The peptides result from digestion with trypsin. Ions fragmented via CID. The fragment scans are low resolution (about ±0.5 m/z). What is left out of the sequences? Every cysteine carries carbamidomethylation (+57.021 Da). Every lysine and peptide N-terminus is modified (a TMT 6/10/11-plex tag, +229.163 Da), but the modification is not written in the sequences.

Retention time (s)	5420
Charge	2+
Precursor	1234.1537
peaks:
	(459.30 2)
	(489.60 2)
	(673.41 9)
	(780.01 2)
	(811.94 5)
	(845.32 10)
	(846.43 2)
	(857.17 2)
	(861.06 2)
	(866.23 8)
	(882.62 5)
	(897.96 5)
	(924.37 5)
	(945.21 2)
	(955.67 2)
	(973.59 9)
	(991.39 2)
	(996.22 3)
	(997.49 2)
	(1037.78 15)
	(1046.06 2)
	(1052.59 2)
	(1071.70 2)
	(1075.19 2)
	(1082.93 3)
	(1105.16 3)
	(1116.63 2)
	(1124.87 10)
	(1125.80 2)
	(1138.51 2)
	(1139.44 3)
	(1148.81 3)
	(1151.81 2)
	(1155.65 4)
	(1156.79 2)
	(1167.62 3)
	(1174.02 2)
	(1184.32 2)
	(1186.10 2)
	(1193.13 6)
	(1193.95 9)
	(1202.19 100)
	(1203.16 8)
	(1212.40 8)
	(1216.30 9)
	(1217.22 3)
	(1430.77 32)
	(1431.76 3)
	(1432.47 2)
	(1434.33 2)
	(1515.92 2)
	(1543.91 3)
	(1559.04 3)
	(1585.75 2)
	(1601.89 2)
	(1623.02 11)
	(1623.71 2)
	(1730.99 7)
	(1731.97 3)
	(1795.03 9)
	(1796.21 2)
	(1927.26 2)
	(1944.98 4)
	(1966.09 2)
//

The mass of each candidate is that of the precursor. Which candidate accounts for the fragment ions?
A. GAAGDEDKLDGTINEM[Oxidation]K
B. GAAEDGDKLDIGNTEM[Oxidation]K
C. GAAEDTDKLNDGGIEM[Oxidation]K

Answer: B, GAAEDGDKLDIGNTEM[Oxidation]K. How many b and y ions match? 9 for A, 14 for B and 6 for C.

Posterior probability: 98%
Peak assignments: y6+ = 924.37, y10+ = 1623.02, y10++ = 811.94, y12+ = 1795.03, y12++ = 897.96, y13++ = 955.67, b5+ = 673.41, b7+ = 845.32, b10+ = 1430.77, b11+ = 1543.91, b15+ = 1944.98, y7+ or b16-H2O++ = 1037.78, b7+ isotope = 846.43, b10+ isotope = 1431.76, y12+ isotope = 1796.21